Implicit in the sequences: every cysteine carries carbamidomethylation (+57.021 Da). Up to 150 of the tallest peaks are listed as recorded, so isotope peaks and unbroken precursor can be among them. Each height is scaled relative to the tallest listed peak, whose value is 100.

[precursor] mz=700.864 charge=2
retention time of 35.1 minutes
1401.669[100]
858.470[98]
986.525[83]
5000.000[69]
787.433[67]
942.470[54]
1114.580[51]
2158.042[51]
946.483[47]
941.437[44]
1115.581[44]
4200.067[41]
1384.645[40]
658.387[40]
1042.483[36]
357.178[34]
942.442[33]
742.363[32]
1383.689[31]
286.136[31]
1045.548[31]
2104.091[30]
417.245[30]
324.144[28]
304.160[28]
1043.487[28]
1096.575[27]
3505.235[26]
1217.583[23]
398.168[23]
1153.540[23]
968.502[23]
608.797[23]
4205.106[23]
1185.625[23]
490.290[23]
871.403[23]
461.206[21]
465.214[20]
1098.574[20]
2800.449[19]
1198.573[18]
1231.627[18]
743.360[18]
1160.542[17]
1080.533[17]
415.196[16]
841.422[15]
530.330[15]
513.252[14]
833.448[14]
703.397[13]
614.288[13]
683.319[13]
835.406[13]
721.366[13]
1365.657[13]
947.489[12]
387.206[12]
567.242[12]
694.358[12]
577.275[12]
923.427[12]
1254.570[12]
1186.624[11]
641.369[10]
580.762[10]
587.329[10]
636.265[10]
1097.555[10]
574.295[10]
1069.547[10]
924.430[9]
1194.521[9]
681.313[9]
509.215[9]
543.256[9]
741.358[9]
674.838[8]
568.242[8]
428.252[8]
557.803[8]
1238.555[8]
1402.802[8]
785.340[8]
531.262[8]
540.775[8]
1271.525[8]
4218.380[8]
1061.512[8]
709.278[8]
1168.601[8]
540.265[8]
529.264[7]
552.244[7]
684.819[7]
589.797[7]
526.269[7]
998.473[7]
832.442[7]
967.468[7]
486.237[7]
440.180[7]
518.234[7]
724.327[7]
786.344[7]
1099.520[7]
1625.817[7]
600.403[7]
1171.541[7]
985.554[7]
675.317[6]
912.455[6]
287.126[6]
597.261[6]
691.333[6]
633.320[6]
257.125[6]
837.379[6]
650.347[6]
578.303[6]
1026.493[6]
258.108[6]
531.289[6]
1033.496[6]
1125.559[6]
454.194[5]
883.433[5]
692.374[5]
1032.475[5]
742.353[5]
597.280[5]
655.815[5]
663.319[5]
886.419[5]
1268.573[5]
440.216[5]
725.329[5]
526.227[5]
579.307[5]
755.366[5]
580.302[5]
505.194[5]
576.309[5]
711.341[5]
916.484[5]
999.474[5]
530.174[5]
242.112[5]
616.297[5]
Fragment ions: 304.160 [y2] | 417.245 [y3] | 530.330 [y4] | 658.387 [y5] | 787.433 [y6] | 858.470 [y7] | 986.525 [y8] | 1114.580 [y9] | 557.803 [y9(2+)] | 1185.625 [y10] | 650.347 [y11(2+)] | 415.196 [b4] | 543.256 [b5] | 614.288 [b6] | 871.403 [b8] | 1097.555 [b10] | 641.369 [y5-17] | 968.502 [y8-18] | 1096.575 [y9-18] | 1168.601 [y10-17] | 398.168 [b4-17] | 526.227 [b5-17] | 597.261 [b6-17] | 1080.533 [b10-17] | 1115.581 [y9+i] | 1186.624 [y10+i]
Peptide: TNAQQAEQLIER (very strong, 99%)
Chemical formula: C57H97N19O22; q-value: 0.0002; Source protein: VWFA domain-containing protein (XAT740_LOCUS61640, A0A816HC14); Protein positions: 37-48; Residues whose order the peaks leave open: E11-R12
Probably co-isolated: LDQTAEYLCASK [z=2] - 357.178 [b3] | 465.214 [y4] | 529.264 [b5] | 741.358 [y6] | 941.437 [y8] | 1042.483 [y9]

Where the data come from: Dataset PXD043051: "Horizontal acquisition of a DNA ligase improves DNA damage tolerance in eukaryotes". The sample originates from Adineta vaga. Sample conditions: material: whole animal soluble protein extract. Proteins were digested with trypsin. Data acquired on timsTOF Pro.